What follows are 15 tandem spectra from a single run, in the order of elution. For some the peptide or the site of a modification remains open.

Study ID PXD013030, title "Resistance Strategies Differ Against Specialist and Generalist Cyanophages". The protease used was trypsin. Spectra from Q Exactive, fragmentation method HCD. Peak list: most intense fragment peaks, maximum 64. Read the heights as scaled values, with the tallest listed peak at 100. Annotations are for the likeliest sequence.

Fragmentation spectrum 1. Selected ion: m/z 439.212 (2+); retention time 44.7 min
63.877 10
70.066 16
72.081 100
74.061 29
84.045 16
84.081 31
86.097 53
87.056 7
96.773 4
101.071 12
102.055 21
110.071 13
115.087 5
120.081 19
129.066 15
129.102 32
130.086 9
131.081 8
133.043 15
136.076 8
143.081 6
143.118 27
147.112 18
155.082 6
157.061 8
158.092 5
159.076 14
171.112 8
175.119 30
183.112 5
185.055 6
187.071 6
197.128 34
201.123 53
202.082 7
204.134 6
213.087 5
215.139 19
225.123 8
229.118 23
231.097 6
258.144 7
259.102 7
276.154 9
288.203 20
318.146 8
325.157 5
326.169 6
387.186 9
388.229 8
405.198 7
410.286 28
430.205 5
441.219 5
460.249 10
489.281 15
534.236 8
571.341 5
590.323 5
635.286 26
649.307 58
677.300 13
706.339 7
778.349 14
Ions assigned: 175.119 (y1 +R), 388.229 (y3 +NV), 489.281 (y4 +T), 649.307 (y5 +C(cam)), 325.157 (y5++), 778.349 (y6 +E), 229.118 (b2 +VE), 158.092 (y1-NH3), 201.123 (a2), 430.205 (parent-H2O++), 72.081 (Imm-V), 74.061 (Imm-T), 84.045 (Imm-E-H2O), 87.056 (Imm-N), 102.055 (Imm-E), 133.043 (Imm-C(cam))
Possible peptides:
1. VEC(cam)TNVR 99%
Intensity explained: 40%; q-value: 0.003; Neutral mass: 876.409 Da; Residues whose order the peaks leave open: N5-V6

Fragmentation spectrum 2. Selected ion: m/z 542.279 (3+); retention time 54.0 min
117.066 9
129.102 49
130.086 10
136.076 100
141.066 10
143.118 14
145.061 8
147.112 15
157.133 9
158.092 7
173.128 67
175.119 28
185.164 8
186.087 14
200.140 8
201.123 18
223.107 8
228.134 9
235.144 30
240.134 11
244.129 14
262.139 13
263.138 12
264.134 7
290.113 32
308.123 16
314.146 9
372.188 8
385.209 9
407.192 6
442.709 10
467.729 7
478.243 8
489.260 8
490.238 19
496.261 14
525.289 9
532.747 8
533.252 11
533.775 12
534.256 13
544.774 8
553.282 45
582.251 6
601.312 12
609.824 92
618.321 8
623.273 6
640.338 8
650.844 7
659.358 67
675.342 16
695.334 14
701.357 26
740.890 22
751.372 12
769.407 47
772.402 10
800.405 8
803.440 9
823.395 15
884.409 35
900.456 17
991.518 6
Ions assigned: 175.119 (y1 +R), 618.321 (y4 +EK(cam)E), 675.342 (y5 +G), 803.440 (y6 +K), 991.518 (y8 +ST), 496.261 (y8++), 553.282 (y9++ +N), 609.824 (y10++ +L), 659.358 (y11++ +V), 740.890 (y12++ +Y), 145.061 (b2 +GS), 308.123 (b3 +Y), 407.192 (b4 +V), 158.092 (y1-NH3), 544.774 (y9-NH3++), 601.312 (y10-NH3++), 650.844 (y11-NH3++), 290.113 (b3-H2O), 117.066 (a2), 200.140 (LN-CO internal), 228.134 (LN internal), 235.144 (YV-CO internal), 263.138 (YV internal), 372.188 (GEK(cam) internal), 136.076 (Imm-Y)
Possible peptides:
1. GSYVLNSTKGEK(cam)ER 40%
2. GSYVLNSTKGE(cam)KER 15%
3. GSYVLNSTKGEKE(cam)R 15%
4. another sequence or form 30%
Neutral mass: 1623.815 Da

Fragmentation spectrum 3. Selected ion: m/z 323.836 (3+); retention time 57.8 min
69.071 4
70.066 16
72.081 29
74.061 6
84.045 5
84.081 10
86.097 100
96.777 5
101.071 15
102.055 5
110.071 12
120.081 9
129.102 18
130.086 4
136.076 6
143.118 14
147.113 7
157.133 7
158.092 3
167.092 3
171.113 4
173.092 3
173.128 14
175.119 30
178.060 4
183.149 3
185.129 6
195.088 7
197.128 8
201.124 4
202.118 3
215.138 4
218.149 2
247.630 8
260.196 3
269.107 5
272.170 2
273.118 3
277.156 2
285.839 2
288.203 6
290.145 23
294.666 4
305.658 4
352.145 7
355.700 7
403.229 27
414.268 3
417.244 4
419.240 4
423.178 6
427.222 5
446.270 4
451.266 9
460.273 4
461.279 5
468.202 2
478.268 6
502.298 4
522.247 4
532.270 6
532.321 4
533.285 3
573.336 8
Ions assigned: 175.119 (y1 +R), 290.145 (y2 +D), 403.229 (y3 +I), 202.118 (y3++), 502.298 (y4 +V), 573.336 (y5 +A), 355.700 (y6++ +H), 468.202 (b4), 158.092 (y1-NH3), 273.118 (y2-NH3), 101.071 (a1), 143.118 (AV-CO internal), 171.113 (AV internal), 269.107 (MH internal), 72.081 (Imm-V), 86.097 (Imm-L/I), 110.071 (Imm-H)
Possible peptides:
1. (cam)-AMHAVIDR 65%
2. AM(cam)HAVIDR 5%
3. another sequence or form 30%
Neutral mass: 968.486 Da

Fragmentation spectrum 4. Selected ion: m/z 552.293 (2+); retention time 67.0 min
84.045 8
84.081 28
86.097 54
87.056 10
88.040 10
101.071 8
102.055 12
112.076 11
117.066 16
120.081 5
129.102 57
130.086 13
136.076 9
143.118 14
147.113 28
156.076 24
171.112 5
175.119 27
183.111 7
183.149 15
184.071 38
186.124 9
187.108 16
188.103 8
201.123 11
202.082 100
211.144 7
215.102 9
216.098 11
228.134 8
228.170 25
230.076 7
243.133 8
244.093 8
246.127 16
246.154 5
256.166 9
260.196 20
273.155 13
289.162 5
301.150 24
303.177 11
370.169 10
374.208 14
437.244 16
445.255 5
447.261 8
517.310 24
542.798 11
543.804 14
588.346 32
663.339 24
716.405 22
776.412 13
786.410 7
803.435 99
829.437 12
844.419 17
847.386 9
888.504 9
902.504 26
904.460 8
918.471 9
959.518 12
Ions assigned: 175.119 (y1 +R), 303.177 (y2 +Q), 517.310 (y4 +TL), 588.346 (y5 +A), 716.405 (y6 +Q), 803.435 (y7 +S), 902.504 (y8 +V), 959.518 (y9 +G), 202.082 (b2 +(cam)-SG), 301.150 (b3 +V), 786.410 (y7-NH3), 184.071 (b2-H2O), 370.169 (b4-H2O), 117.066 (a1), 273.155 (a3), 187.108 (VS internal), 188.103 (SQ-CO internal), 216.098 (SQ internal), 84.045 (Imm-Q-NH3), 86.097 (Imm-L/I), 101.071 (Imm-Q)
Possible peptides:
1. (cam)-SGVSQATLQR 90%
Intensity explained: 50%; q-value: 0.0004; Neutral mass: 1102.571 Da; Residues whose order the peaks leave open: T7-L8

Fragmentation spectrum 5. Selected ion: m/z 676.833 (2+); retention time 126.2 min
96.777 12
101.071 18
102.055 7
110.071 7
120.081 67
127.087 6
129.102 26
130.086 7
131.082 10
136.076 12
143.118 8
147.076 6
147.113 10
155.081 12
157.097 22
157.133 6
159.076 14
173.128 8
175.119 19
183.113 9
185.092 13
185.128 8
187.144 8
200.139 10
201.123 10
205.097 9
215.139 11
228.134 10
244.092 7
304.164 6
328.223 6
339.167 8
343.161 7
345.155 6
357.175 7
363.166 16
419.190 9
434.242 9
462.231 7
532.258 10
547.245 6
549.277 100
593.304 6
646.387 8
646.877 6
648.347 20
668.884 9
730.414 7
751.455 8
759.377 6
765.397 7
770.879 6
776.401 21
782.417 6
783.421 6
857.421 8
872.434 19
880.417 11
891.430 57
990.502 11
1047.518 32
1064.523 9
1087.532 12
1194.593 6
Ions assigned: 175.119 (y1 +R), 549.277 (y4 +PYN), 648.347 (y5 +V), 776.401 (y6 +Q), 891.430 (y7 +D), 990.502 (y8 +V), 1047.518 (y9 +G), 1194.593 (y10 +F), 159.076 (b2 +SA), 363.166 (b4 +FG), 462.231 (b5 +V), 532.258 (y4-NH3), 759.377 (y6-NH3), 345.155 (b4-H2O), 131.082 (a2), 434.242 (a5), 129.102 (GV-CO internal), 157.097 (GV internal), 200.139 (QV-CO internal), 205.097 (FG internal), 228.134 (QV internal), 244.092 (DQ internal), 304.164 (FGV internal), 343.161 (VDQ internal), 419.190 (FGVD internal), 101.071 (Imm-Q), 120.081 (Imm-F), 136.076 (Imm-Y)
Possible peptides:
1. SAFGVDQVPYNR 99%
Intensity explained: 65%; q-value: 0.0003; Neutral mass: 1351.651 Da; Residues whose order the peaks leave open: S1-A2, P9-N11

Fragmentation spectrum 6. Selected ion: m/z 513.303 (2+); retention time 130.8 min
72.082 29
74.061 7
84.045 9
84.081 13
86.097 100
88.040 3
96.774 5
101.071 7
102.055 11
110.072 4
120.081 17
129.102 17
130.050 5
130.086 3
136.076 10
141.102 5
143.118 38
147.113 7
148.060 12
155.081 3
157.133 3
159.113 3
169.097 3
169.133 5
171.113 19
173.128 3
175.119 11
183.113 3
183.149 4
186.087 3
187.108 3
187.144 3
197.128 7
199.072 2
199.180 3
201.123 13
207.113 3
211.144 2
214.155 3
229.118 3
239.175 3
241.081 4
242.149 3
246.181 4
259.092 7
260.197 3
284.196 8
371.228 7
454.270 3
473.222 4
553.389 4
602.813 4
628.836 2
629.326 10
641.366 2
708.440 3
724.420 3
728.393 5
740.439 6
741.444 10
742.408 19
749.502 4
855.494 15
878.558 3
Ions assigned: 148.060 (y1 +E), 473.222 (y4 +PVE), 629.326 (y5 +R), 742.408 (y6 +L), 855.494 (y7 +L), 171.113 (b2 +GL), 284.196 (b3 +L), 749.502 (b7), 130.050 (y1-H2O), 259.092 (y2-H2O), 143.118 (a2), 169.133 (PV-CO internal), 197.128 (PV internal), 201.123 (VE-CO internal), 229.118 (VE internal), 72.082 (Imm-V), 84.045 (Imm-E-H2O), 86.097 (Imm-L/I), 102.055 (Imm-E)
Possible peptides:
1. GLLLRPVEE 99%
Intensity explained: 59%; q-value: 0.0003; Neutral mass: 1024.591 Da; Residues whose order the peaks leave open: G1-L2, P6-V7

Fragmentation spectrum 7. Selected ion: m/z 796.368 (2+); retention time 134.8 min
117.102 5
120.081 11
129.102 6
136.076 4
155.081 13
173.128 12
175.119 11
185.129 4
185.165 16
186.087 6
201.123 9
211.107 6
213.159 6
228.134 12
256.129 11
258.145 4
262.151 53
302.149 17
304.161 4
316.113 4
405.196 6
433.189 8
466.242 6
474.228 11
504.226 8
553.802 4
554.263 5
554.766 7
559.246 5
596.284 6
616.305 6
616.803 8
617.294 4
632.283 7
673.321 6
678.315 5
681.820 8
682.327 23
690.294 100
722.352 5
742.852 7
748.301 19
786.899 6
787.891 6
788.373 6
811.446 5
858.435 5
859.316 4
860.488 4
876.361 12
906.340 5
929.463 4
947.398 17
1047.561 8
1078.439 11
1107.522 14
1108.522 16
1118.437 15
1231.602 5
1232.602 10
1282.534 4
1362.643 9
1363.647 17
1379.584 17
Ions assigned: 175.119 (y1 +R), 262.151 (y2 +S), 474.228 (y4 +PN(deam)), 748.301 (y7 +GGC(cam)), 876.361 (y8 +Q), 947.398 (y9 +A), 1078.439 (y10 +M), 1282.534 (y12 +GF), 1379.584 (y13 +P), 690.294 (y13++), 213.159 (b2 +VI), 185.165 (a2), 155.081 (PG internal), 186.087 (QG internal), 302.149 (PGF internal), 433.189 (PGFM internal), 504.226 (PGFMA internal), 632.283 (PGFMAQ internal), 120.081 (Imm-F)
Possible peptides:
1. VIPGFMAQGGC(cam)PN(deam)SR 99%
Intensity explained: 51%; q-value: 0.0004; Neutral mass: 1590.721 Da; Residues whose order the peaks leave open: V1-I2, G4-F5, G9-C11, P12-N13

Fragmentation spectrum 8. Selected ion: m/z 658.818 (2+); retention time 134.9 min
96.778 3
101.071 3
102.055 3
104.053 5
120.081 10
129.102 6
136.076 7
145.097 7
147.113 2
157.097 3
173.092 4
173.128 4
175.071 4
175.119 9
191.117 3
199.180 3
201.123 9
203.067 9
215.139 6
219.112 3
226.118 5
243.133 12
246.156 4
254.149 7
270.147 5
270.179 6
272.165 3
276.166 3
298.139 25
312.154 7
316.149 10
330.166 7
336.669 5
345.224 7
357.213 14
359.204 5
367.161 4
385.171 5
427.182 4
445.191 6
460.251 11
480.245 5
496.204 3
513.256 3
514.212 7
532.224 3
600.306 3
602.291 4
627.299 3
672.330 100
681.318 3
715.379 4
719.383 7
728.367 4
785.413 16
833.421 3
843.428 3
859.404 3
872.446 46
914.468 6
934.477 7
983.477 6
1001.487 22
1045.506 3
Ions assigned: 175.119 (y1 +R), 600.306 (y5), 728.367 (y6 +Q), 859.404 (y7 +M), 102.055 (a1), 201.123 (a2), 316.149 (a3), 101.071 (Imm-Q), 104.053 (Imm-M)
Possible peptides:
1. EVDLMQDVNPR at M+1 40%
2. another sequence or form 60%
Neutral mass: 1315.621 Da (M+1 peak)

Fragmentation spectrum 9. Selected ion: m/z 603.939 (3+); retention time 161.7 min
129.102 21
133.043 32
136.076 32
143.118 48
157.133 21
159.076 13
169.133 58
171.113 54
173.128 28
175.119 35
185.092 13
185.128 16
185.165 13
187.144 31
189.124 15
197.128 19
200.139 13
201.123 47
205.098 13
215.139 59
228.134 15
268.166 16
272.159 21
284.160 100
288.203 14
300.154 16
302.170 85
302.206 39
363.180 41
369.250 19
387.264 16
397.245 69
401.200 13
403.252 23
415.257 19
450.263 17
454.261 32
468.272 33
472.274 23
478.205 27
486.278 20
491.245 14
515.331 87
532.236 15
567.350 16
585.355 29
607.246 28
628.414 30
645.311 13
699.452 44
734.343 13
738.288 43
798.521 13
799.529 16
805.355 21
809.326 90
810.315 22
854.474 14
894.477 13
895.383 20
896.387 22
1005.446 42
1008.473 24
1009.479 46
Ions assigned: 175.119 (y1 +R), 363.180 (y3 +GM), 478.205 (y4 +N(deam)), 607.246 (y5 +E), 738.288 (y6 +M), 809.326 (y7 +A), 1005.446 (y9 +PV), 805.355 (b7), 205.098 (a2), 133.043 (Imm-C(cam))
Possible peptides:
1. MTGELIC(cam)PVAMEN(deam)GMR 99%
Intensity explained: 19%; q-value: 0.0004; Neutral mass: 1808.795 Da; Residues whose order the peaks leave open: M1-C7, P8-V9, G14-M15

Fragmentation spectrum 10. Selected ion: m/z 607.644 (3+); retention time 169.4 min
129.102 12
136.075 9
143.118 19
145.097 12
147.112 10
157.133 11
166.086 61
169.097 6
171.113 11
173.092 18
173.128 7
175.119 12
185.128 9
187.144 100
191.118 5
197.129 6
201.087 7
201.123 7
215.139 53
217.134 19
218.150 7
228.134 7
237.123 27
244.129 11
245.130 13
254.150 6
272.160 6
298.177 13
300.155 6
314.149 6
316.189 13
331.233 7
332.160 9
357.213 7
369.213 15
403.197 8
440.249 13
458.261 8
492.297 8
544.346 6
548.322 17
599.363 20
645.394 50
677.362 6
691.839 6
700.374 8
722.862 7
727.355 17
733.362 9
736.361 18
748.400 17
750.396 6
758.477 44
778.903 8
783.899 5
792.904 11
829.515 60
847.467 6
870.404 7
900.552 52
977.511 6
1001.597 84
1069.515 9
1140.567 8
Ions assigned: 166.086 (y1 +F), 237.123 (y2 +A), 201.087 (b2 +EA), 300.155 (b3 +V), 736.361 (b14++), 792.904 (b15++ +L), 691.839 (b13-H2O++), 727.355 (b14-H2O++), 783.899 (b15-H2O++), 173.092 (a2), 272.160 (a3)
Possible peptides:
1. EAVRPSDDKAPFSALAF 90%
Intensity explained: 17%; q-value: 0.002; Neutral mass: 1819.910 Da; Residues whose order the peaks leave open: E1-A2, R4-A14

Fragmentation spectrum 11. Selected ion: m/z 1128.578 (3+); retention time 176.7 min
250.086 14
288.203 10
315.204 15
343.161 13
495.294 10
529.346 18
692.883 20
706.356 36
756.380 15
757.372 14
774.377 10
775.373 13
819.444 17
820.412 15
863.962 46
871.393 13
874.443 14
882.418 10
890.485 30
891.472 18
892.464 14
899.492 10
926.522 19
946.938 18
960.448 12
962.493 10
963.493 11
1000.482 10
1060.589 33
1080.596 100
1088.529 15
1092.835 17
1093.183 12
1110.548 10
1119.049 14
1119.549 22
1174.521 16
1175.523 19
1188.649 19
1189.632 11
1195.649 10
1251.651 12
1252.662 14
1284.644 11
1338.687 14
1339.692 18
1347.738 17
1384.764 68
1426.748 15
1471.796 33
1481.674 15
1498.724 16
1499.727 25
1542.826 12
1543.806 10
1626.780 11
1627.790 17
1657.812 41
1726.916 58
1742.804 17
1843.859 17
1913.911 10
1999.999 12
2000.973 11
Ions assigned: 706.356 (y6), 819.444 (y7 +L), 890.485 (y8 +A), 1060.589 (y10 +GI), 1188.649 (y11 +Q), 1384.764 (y13 +PV), 692.883 (y13++), 1471.796 (y14 +S), 1542.826 (y15 +A), 1726.916 (y17 +P(ox)A), 863.962 (y17++), 899.492 (y18++ +A), 1426.748 (y30++), 960.448 (b13), 1088.529 (b14 +K), 1284.644 (b16 +PV), 1657.812 (b20), 1999.999 (b24), 1000.482 (b24++), 1339.692 (b31++), 871.393 (b12-H2O), 820.412 (b20-H2O++), 343.161 (P(ox)AAS internal), 495.294 (PVQGI internal)
Possible peptides:
1. SAASGSAGGGSVAKPVSNTAP(ox)AASPVQGIALGMIETR 40%
2. another sequence or form 60%
Neutral mass: 3382.712 Da

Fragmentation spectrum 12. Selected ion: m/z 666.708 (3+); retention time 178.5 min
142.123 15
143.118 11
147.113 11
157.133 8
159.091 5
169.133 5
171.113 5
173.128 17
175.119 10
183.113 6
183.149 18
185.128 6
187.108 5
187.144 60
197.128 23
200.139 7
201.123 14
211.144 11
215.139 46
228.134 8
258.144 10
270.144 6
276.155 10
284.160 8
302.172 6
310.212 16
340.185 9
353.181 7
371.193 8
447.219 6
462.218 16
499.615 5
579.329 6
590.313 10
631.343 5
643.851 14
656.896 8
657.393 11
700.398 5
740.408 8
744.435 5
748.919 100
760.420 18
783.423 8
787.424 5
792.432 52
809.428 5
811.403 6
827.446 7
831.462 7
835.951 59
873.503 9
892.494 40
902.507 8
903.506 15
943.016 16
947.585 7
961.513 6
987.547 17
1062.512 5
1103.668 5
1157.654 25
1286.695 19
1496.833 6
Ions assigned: 147.113 (y1 +K), 276.155 (y2 +E), 462.218 (y4 +GE), 590.313 (y5 +K), 760.420 (y7 +GL), 873.503 (y8 +L), 987.547 (y9 +N), 1157.654 (y11 +GL), 579.329 (y11++), 1286.695 (y12 +E), 643.851 (y12++), 700.398 (y13++ +I), 1496.833 (y14 +P), 748.919 (y14++), 792.432 (y15++ +S), 835.951 (y16++ +S), 892.494 (y17++ +I), 943.016 (y18++ +T), 215.139 (b2 +IT), 258.144 (y2-H2O), 740.408 (y14-NH3++), 783.423 (y15-H2O++), 197.128 (b2-H2O), 310.212 (b3-H2O), 187.144 (a2), 143.118 (GL-CO internal), 171.113 (GL internal), 173.128 (IS-CO internal), 183.113 (IS-H2O internal), 183.149 (PI-CO internal), 200.139 (LN-CO internal), 201.123 (IS internal), 211.144 (PI internal), 228.134 (LN internal), 284.160 (TIS-H2O internal), 302.172 (TIS internal), 340.185 (PIE internal)
Possible peptides:
1. ITISSPIEGLNLGLKGEEK 99%
Intensity explained: 79%; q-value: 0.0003; Neutral mass: 1997.102 Da; Residues whose order the peaks leave open: G9-L10, G13-L14, G16-E17

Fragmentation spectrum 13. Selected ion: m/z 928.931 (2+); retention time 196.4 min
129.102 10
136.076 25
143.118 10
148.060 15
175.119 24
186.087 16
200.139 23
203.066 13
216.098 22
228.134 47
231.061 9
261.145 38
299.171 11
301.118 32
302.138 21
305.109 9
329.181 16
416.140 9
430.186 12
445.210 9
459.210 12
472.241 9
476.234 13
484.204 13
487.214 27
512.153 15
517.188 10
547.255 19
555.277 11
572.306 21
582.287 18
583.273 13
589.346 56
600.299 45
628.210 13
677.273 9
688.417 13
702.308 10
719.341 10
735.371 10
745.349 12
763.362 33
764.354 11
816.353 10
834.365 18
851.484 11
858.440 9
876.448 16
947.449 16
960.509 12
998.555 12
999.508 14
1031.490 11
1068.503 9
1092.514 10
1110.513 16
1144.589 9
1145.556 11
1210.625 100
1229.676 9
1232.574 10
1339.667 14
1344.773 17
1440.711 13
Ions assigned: 148.060 (y1 +E), 261.145 (y2 +L), 476.234 (y4 +TN), 203.066 (b2 +SD), 302.138 (b3 +V), 487.214 (b5 +QG), 600.299 (b6 +L), 763.362 (b7 +Y), 876.448 (b8 +L), 1092.514 (b10 +DT), 459.210 (y4-NH3), 582.287 (b6-H2O), 583.273 (b6-NH3), 745.349 (b7-H2O), 858.440 (b8-H2O), 1145.556 (b11-H2O), 1232.574 (b12-H2O), 572.306 (a6), 735.371 (a7), 299.171 (QGL internal), 329.181 (TNL internal), 136.076 (Imm-Y)
Possible peptides:
1. SDVQGLYLDTASMTNLE 99%
Intensity explained: 36%; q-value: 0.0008; Neutral mass: 1855.847 Da; Residues whose order the peaks leave open: S1-D2, Q4-G5, D9-T10, A11-M13, T14-N15

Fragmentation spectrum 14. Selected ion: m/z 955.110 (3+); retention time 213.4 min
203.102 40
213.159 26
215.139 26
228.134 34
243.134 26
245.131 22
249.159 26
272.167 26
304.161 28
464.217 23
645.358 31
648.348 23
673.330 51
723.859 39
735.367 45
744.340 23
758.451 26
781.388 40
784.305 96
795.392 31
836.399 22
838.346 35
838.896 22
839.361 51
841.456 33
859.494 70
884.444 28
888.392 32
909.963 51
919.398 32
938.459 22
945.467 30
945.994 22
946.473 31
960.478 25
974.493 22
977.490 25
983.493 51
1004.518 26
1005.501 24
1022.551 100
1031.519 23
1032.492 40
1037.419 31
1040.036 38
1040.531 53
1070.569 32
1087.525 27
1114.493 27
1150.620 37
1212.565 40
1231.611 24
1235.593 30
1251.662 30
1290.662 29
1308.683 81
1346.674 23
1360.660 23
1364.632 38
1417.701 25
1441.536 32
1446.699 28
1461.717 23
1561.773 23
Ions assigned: 304.161 (y2 +ER), 645.358 (y5 +DLL), 758.451 (y6 +L), 859.494 (y7 +T), 1022.551 (y8 +Y), 1150.620 (y9 +Q), 1251.662 (y10 +T), 1308.683 (y11 +G), 1037.419 (b10), 1441.536 (b14), 1290.662 (y11-H2O), 249.159 (a2)
Possible peptides:
1. LYSNAGDSNDMASDLGTQYTLDLLER at M+1 90%
Intensity explained: 24%; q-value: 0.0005; Neutral mass: 2862.308 Da (M+1 peak); Residues whose order the peaks leave open: L1-D10, M11-D14, D22-L24, E25-R26

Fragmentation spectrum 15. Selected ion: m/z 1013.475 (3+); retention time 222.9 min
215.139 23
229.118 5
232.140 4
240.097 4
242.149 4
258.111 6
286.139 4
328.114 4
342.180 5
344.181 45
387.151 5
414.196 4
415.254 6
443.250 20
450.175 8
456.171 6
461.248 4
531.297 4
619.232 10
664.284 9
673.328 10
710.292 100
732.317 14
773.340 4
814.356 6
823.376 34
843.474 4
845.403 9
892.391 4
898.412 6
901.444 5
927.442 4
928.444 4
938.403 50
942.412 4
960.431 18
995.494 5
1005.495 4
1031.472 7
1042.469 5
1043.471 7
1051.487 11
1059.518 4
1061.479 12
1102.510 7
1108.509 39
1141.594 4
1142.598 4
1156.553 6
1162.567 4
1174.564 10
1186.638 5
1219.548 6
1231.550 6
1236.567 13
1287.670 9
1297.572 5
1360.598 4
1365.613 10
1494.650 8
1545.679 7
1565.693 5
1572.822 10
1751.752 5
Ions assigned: 450.175 (y3 +S(fo)C(cam)R), 710.292 (y5 +PY), 823.376 (y6 +L), 938.403 (y7 +D), 1051.487 (y8 +I), 1108.509 (y9 +G), 1236.567 (y10 +Q), 1365.613 (y11 +E), 1494.650 (y12 +E), 1565.693 (y13 +A), 1751.752 (y15 +DA), 215.139 (b2 +TI), 344.181 (b3 +E), 443.250 (b4 +V), 898.412 (b8), 1061.479 (b9 +Y), 1174.564 (b10 +I), 1219.548 (y10-NH3), 1043.471 (b9-H2O), 1156.553 (b10-H2O), 415.254 (a4), 229.118 (EV internal), 286.139 (GID internal), 328.114 (PDD internal), 387.151 (EEQ internal), 414.196 (QGID internal), 456.171 (PDDQ internal), 619.232 (PDDQY internal), 732.317 (PDDQYI internal)
Possible peptides:
1. TIEVPDDQYILDAAEEQGIDLPYS(fo)C(cam)R 90%
Intensity explained: 70%; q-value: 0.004; Neutral mass: 3037.403 Da; Residues whose order the peaks leave open: T1-I2, P5-Q8, D12-A13, P22-Y23, S24-R26